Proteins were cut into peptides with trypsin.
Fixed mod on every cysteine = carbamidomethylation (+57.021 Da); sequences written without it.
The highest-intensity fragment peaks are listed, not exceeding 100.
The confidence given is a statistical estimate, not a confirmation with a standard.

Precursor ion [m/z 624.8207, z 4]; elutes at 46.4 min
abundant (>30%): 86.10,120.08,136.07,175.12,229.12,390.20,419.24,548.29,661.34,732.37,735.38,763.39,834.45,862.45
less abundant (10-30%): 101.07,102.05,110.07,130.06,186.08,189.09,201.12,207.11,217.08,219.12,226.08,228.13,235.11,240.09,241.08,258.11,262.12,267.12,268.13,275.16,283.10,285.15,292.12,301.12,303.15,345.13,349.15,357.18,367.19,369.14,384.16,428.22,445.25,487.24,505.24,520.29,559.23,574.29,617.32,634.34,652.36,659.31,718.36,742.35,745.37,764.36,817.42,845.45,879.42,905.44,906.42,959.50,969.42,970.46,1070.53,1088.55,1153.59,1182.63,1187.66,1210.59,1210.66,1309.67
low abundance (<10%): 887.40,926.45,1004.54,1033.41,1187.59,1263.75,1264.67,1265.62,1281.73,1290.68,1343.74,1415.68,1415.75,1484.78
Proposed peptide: RYVESQVYQGVVENLASEQAAR (99%)
Monoisotopic mass: 2495.2405 Da | Precursor mass error: +5.3 ppm | Explained intensity: 48% | Bonds covered: 15 of 21 | Precursor neutral mass: 2495.254 Da
Ions assigned:
- 86.10: imm. L/I
- 175.12: y1
- 201.12: b3-H2O^2
- 229.12: y2-NH3
- 303.15: b2-NH3
- 349.15: int(YQG)
- 357.18: int(ENL)
- 419.24: b3
- 428.22: y4-NH3
- 445.25: y4
- 520.29: a4
- 548.29: b4
- 574.29: y5
- 617.32: b5-H2O
- 661.34: y6
- 732.37: y7
- 735.38: a6
- 745.37: b6-H2O
- 763.39: b6
- 817.42: b14-H2O^2
- 834.45: a7
- 845.45: y8
- 862.45: b7
- 959.50: y9
- 1070.53: y10-H2O
- 1088.55: y10
- 1153.59: b9
- 1187.59: y11
- 1210.59: b10
- 1309.67: b11
- 1343.74: y13